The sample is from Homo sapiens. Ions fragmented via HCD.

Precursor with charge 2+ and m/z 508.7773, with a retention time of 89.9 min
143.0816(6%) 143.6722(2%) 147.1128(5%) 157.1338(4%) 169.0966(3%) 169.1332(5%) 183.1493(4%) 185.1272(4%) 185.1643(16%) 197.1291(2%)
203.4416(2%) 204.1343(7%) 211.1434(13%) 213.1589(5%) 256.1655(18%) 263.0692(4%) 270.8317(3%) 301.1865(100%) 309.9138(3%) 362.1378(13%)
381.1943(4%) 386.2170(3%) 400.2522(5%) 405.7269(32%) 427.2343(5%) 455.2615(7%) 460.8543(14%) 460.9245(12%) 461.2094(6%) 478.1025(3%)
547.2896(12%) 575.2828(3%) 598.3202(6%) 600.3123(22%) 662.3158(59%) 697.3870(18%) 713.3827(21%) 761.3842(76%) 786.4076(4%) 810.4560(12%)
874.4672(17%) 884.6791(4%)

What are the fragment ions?
y1 147.1128, y2 204.1343, y3 301.1865, y4 400.2522, y5 547.2896, y6 662.3158, y7 761.3842, y7 2+ 381.1943, y8 874.4672, b2 143.0816, b3 256.1655, y6-CH4SO 598.3202, y7-CH4SO 697.3870, internal AI-CO 157.1338, internal VP-CO 169.1332, internal AI 185.1272, internal IV-CO 185.1643, internal VP 197.1291, internal IV 213.1589, internal DM[Oxidation] 263.0692, internal VDM[Oxidation] 362.1378

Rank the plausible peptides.
AAIVDM[Oxidation]VPGK
ID confidence: confident
Could also be: none in contention

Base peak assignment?
The ion observed at m/z 301.1865 is y3. It represents the last 3 residues (PGK), charge 1+.